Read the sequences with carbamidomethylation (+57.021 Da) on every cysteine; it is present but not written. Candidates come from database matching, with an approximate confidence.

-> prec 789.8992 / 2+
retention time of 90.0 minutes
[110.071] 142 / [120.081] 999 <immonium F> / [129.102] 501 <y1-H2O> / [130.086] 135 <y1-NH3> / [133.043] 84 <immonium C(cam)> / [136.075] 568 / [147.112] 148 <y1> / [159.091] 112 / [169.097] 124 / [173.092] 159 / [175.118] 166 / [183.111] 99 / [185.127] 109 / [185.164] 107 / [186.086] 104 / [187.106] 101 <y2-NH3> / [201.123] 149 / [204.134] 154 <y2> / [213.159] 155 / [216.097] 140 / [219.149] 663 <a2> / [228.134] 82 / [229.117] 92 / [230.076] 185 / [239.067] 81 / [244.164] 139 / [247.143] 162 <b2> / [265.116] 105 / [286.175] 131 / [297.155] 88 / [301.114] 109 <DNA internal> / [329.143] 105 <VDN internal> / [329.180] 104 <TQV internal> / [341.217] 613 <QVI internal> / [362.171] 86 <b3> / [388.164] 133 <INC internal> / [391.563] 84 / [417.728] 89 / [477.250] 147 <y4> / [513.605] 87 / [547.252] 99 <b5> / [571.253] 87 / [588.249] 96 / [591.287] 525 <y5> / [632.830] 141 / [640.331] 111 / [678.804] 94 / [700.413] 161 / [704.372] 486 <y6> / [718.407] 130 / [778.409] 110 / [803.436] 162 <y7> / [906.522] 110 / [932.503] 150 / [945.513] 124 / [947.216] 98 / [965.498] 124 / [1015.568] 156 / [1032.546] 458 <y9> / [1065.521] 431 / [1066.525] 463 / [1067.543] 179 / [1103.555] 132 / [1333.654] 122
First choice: FVDNATQVINCIGK 99%
Theoretical neutral mass: 1577.7872 Da; Error: -2.1 ppm; Backbone bonds with an ion: 9 of 13

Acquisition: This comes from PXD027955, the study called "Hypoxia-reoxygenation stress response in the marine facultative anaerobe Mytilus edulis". This sample is of Mytilus edulis origin. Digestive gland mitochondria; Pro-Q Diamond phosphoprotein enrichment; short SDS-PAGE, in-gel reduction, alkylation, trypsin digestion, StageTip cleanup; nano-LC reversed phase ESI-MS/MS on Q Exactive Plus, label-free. Recorded for this sample: material: digestive gland mitochondria; extract: phosphoprotein enrichment; treatment: normoxic control. Digestion: trypsin.